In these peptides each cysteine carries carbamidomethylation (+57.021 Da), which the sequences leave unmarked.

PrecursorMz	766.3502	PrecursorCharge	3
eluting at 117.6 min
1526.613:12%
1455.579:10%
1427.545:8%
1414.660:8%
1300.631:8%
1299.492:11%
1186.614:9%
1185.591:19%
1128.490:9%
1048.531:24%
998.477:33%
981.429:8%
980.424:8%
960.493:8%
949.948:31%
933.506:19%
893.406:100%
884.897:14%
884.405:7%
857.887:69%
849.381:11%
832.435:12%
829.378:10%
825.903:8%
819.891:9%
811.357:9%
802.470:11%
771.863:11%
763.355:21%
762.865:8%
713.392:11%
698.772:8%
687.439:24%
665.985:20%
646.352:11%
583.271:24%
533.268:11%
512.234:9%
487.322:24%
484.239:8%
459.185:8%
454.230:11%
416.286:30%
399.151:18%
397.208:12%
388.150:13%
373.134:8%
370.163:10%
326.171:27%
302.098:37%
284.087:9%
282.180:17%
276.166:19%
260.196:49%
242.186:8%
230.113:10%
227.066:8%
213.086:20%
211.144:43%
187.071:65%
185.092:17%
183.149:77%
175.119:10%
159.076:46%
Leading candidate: GEDPLAGDQNDHDMDSIAGVLK
Conf.: 0.99
PTMs: none
Molecular formula: C94H149N27O38S
Theoretical neutral mass: 2296.0278 Da
Precursor mass error: +0.4 ppm
Matched intensity: 80%
Protein match: SLIT-ROBO Rho GTPase-activating protein 2 (Srgap2, Q91Z67)
Taxon: Mus musculus
Measured neutral mass: 2296.029 Da
Residues whose order the peaks leave open: G1-E2, N10-D11, S16-I17, G19-V20, L21-K22
Peak annotations: 159.076 is a2; 183.149 is int(PL-28); 185.092 is int(DP-28); 187.071 is b2; 211.144 is int(PL); 213.086 is int(DP); 242.186 is y2-18; 260.196 is y2; 282.180 is int(PLA); 284.087 is b3-18; 302.098 is b3; 326.171 is int(DPL); 397.208 is int(DPLA); 399.151 is b4; 416.286 is y4; 454.230 is int(PLAGD); 484.239 is a5; 487.322 is y5; 512.234 is b5; 583.271 is b6; 665.985 is y19^3+; 687.439 is y7; 762.865 is y14-18^2+; 763.355 is y14-17^2+; 771.863 is y14^2+; 802.470 is y8; 829.378 is y15^2+; 849.381 is y16-17^2+; 857.887 is y16^2+; 884.405 is y17-18^2+; 884.897 is y17-17^2+; 893.406 is y17^2+; 933.506 is y9; 949.948 is y18^2+; 998.477 is y19^2+; 1048.531 is y10; 1185.591 is y11; 1414.660 is y13

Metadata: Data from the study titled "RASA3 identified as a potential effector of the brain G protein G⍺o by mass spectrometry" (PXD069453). Derived from Mus musculus. Experimental condition: material: whole brain lysate immunoprecipitate; treatment: control IgG IP; extract: gel plug in-gel tryptic digest. Proteins were digested with trypsin. Recorded with HCD fragmentation (instrument: Q Exactive Plus).